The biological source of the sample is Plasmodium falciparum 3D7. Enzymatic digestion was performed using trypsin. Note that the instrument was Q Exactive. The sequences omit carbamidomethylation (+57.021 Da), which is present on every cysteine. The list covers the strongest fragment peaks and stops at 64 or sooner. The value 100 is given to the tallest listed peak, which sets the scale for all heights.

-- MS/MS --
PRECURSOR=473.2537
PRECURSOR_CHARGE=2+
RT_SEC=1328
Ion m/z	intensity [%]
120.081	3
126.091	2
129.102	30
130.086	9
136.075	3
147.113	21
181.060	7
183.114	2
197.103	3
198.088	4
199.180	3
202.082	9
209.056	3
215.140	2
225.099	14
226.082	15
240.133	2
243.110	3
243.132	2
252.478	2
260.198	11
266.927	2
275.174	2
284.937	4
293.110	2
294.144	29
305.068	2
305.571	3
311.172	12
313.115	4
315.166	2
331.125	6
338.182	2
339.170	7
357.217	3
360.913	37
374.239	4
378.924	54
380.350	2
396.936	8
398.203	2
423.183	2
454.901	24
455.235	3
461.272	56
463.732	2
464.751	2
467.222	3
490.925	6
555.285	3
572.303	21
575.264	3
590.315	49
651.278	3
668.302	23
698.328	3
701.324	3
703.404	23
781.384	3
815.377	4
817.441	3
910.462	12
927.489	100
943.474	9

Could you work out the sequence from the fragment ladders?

Precursor neutral mass is 944.493 Da (m/z 473.2537, charge state 2+).

y-ion ladder, read starting at the C-terminus, from H2O plus a proton (19.018):
y1 147.113: +128.095 = K
y2 260.198: +113.085 = L/I
y3 374.239: +114.041 = N
y4 461.272: +87.033 = S
y5 590.315: +129.043 = E
y6 703.404: +113.089 = L/I
y7 817.441: +114.037 = N
Delta mass, final y ion to intact peptide (MH+): 128.06 = Q

QNIESNLK is the matched peptide, and its calculated mass is 944.493 Da. The ladders do not distinguish L from I.

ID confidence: 99%
Peak labels:
- 147.113: y1 +K
- 260.198: y2 +L
- 374.239: y3 +N
- 461.272: y4 +S
- 590.315: y5 +E
- 703.404: y6 +I
- 817.441: y7 +N
- 243.110: b2 +QN
- 129.102: y1-H2O
- 130.086: y1-NH3
- 357.217: y3-NH3
- 572.303: y5-H2O
- 225.099: b2-H2O
- 226.082: b2-NH3
- 338.182: b3-H2O
- 339.170: b3-NH3
- 467.222: b4-H2O
- 668.302: b6-H2O
- 781.384: b7-H2O
- 313.115: int(ESN-H2O)
- 315.166: int(SNL)
- 331.125: int(ESN)